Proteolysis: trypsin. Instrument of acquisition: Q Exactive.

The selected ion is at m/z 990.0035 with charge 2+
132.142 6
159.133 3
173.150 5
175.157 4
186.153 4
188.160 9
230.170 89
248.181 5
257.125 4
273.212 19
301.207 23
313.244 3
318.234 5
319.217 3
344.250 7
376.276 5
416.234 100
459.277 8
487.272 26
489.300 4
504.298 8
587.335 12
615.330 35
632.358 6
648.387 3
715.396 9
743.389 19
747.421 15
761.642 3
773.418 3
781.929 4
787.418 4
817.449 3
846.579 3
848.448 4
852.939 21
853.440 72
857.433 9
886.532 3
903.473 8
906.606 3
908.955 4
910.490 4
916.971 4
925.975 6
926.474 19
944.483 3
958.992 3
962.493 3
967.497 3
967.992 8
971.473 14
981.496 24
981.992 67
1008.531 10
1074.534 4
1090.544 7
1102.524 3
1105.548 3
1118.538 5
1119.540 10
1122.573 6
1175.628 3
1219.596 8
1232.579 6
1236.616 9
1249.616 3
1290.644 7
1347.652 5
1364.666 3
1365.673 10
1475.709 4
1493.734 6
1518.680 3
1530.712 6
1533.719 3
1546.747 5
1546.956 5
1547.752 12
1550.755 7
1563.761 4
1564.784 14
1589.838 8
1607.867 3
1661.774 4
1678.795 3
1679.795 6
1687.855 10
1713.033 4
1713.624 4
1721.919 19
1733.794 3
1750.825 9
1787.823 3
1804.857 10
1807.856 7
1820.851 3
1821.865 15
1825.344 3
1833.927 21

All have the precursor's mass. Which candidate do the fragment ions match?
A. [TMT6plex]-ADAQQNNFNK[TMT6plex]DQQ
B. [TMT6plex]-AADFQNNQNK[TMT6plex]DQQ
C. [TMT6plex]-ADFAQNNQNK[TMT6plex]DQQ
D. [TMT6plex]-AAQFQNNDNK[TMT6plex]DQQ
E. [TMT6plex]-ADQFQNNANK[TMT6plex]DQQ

(A)
Count the b and y ions that match: 19 for A, 9 for B, 10 for C, 9 for D and 10 for E.

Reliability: 0.99
What each peak is: {"230.17": "tag ion", "257.13": "y(2)-18", "273.21": "a(1)", "301.21": "b(1)", "416.23": "b(2)", "459.28": "a(3)", "487.27": "b(3)", "587.34": "a(4)", "615.33": "b(4)", "715.40": "a(5)", "743.39": "b(5)", "747.42": "y(4)", "852.94": "b(11)^2", "857.43": "b(6)", "916.97": "b(12)^2", "971.47": "b(7)", "981.50": "p-17^2", "1008.53": "y(6)", "1090.54": "a(8)", "1105.55": "y(7)-17", "1118.54": "b(8)", "1122.57": "y(7)", "1219.60": "y(8)-17", "1232.58": "b(9)", "1236.62": "y(8)", "1347.65": "y(9)-17", "1364.67": "y(9)", "1475.71": "y(10)-17", "1546.75": "y(11)-17", "1563.76": "y(11)", "1589.84": "b(10)", "1661.77": "y(12)-17", "1678.80": "y(12)", "1687.86": "b(11)-17"}